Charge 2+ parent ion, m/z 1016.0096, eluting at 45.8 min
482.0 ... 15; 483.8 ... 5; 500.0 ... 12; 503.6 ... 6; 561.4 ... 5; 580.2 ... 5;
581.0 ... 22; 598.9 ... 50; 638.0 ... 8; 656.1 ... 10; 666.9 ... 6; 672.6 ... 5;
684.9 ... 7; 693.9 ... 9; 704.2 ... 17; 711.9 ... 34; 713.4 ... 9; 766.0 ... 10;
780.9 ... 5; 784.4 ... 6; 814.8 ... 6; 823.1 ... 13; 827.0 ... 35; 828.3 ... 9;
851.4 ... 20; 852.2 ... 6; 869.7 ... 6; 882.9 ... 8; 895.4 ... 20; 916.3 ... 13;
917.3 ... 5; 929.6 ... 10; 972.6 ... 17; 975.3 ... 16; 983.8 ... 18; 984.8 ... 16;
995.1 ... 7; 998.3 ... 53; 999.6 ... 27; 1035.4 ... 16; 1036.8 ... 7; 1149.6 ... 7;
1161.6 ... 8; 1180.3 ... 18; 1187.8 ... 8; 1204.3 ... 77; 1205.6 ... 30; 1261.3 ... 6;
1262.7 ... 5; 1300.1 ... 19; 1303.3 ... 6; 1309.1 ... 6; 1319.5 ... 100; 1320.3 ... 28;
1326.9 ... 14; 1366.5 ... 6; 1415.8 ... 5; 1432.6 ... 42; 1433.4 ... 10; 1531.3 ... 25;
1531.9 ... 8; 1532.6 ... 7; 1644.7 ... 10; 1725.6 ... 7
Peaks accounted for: 704.2 is y6; 851.4 is y7 +F; 1204.3 is y10 +PQQ; 1319.5 is y11 +D; 1432.6 is y12 +L; 1531.3 is y13 +V; 766.0 is y13++; 1644.7 is y14 +I; 823.1 is y14++; 500.0 is b4; 598.9 is b5 +V; 711.9 is b6 +L; 827.0 is b7 +D; 1180.3 is b10 +PQQ; 482.0 is b4-H2O; 581.0 is b5-H2O; 1725.6 is b15-NH3; 852.2 is y7 isotope; 1320.3 is y11 isotope; 1433.4 is y12 isotope
Match: EAWIVLDPQQFSNDVNR
Certainty: 99%
PTMs: none; Formula: C90H135N25O29; Theoretical neutral mass: 2029.9858 Da; Backbone bonds with an ion: 7 of 16; Source protein: Cyclic-di-AMP phosphodiesterase (C8U37_11363, A0A2T5IIK3); Residues: 384-400; Organism: Trichococcus patagoniensis; Measured neutral mass: 2030.005 Da

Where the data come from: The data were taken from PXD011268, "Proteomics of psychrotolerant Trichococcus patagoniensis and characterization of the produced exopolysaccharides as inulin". Species sampled: Trichococcus patagoniensis. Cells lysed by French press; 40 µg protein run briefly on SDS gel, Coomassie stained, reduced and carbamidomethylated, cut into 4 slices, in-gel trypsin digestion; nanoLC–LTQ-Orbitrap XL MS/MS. Sample details: strain: DSM 18806T; material: cells; treatment: growth at 30 °C; extract: French press lysate, in-gel tryptic digest; fraction: gel slice a. Protease used: trypsin. Precursors were fragmented using CID. Low-resolution MS/MS; allow 0.5 m/z on fragment masses.